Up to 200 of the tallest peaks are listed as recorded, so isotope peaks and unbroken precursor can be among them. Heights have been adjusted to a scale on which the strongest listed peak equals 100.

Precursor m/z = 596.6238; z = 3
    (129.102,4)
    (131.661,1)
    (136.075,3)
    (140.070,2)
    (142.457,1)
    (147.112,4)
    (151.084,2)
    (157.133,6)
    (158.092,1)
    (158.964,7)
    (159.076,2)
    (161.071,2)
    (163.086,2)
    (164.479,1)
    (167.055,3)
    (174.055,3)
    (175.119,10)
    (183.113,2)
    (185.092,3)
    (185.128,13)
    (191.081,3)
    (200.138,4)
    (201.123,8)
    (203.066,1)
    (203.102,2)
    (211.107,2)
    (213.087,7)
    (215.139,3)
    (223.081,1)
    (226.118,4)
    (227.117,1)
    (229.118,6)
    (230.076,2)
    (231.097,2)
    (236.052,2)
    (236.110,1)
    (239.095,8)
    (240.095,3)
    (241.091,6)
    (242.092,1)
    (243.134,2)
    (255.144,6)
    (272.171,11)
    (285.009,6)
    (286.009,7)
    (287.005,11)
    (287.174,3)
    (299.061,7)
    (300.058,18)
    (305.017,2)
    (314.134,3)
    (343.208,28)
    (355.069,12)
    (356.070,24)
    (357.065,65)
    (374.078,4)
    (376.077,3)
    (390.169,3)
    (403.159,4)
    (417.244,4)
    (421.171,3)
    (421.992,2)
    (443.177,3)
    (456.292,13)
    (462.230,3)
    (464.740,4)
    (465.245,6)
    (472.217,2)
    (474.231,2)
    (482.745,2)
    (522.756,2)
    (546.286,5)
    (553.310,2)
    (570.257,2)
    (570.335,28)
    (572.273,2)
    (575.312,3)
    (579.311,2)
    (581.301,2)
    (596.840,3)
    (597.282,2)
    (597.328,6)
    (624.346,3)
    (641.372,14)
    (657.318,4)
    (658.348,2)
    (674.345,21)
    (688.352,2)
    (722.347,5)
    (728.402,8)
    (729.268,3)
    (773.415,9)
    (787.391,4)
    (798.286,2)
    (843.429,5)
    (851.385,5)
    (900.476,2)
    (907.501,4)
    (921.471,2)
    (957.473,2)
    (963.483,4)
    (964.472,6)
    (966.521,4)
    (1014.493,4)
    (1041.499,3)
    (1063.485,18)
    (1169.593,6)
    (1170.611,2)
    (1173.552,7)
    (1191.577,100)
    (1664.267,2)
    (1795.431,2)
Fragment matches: y1+ +R = 175.119 | y2+ +P = 272.171 | y3+ +A = 343.208 | y4+ +I = 456.292 | y5+ +N = 570.335 | y6+ +A = 641.372 | y7+ +S = 728.402 | y8+ +D = 843.429 | y9+ +N = 957.473 | y10+ +G = 1014.493 | y11++ +E = 572.273 | b2+ +IA = 185.128 | y1-NH3+ = 158.092 | y2-NH3+ = 255.144 | y5-NH3+ = 553.310 | y6-NH3+ = 624.346 | a2+ = 157.133 | internal PDT = 314.134 | internal PDTE = 443.177
Assignment: IAFPDTEGNDSANIAPR 0.99
PTMs: none; Monoisotopic mass: 1786.8486 Da; Share of listed intensity explained: 23%; Bond coverage: 12 of 16; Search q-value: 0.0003; Protein: Uncharacterized protein (NCAV_1579, A0A2K5AT13); Measured neutral mass: 1786.850 Da; Order not fixed by the main ion series: I1-A2, F3-T6

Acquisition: This one is from Candidatus Nitrosocaldus cavascurensis. Experimental condition: material: cell membrane fraction; medium: freshwater medium with 1 mM ammonium chloride and 1 mM pyruvate; setting: bioreactor batch culture at 68 °C, pH 7.0; extract: n-dodecyl-beta-D-maltoside solubilized membrane proteins, blue-native PAGE gel bands. Proteolysis was carried out with trypsin. Instrument for these spectra: Q Exactive HF. Multiply charged fragments may be listed at their singly charged m/z, since the data were charge-deconvoluted.